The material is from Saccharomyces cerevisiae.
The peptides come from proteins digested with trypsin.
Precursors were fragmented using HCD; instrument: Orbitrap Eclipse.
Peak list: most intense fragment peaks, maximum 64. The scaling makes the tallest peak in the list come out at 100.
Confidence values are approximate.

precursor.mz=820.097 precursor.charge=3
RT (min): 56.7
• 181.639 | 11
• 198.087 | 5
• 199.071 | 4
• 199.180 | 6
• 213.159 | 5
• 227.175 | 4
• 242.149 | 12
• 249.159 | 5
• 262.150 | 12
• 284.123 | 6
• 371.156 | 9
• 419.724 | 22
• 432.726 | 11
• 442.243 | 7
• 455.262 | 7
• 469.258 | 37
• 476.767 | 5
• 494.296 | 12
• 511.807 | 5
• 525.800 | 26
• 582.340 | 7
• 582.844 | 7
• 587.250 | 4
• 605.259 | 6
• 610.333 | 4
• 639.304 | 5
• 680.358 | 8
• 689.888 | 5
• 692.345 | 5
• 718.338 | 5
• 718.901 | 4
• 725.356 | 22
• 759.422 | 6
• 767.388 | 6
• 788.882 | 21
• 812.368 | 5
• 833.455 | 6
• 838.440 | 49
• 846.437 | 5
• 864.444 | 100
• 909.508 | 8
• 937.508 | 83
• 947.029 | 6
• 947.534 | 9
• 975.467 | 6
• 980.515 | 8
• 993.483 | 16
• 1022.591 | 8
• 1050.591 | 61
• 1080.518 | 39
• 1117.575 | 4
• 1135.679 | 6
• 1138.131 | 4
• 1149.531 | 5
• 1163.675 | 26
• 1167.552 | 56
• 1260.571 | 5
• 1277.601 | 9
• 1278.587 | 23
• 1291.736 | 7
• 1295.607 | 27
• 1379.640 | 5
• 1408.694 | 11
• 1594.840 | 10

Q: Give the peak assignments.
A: 494.296 [y4]; 680.358 [y6]; 767.388 [y7]; 864.444 [y8]; 432.726 [y8 2+]; 993.483 [y9]; 1080.518 [y10]; 1167.552 [y11]; 1295.607 [y12]; 1408.694 [y13]; 442.243 [b4]; 610.333 [b6]; 725.356 [b7]; 838.440 [b8]; 419.724 [b8 2+]; 937.508 [b9]; 469.258 [b9 2+]; 1050.591 [b10]; 525.800 [b10 2+]; 1163.675 [b11]; 582.340 [b11 2+]; 1291.736 [b12]; 689.888 [b13 2+]; 1594.840 [b15]; 975.467 [y9-H2O]; 1149.531 [y11-H2O]; 1277.601 [y12-H2O]; 1278.587 [y12-NH3]; 639.304 [y12-H2O 2+]; 909.508 [a9]; 1022.591 [a10]; 1135.679 [a11]; 199.180 [LL-CO internal]; 213.159 [LV internal]; 227.175 [LL internal]; 242.149 [LQ internal]; 284.123 [PAD internal]; 371.156 [EPSG internal]; 605.259 [PSGESF internal]; 582.844 [b11 2+ 13C]

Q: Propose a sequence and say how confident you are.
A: GDRIPADLVLLQSSEPSGESFIK
How sure: 0.99

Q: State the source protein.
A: Phospholipid-transporting ATPase NEO1 (NEO1, P40527), residues 281 to 303.

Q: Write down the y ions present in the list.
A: y4, y6, y7, y8, y9, y10, y11, y12 and y13.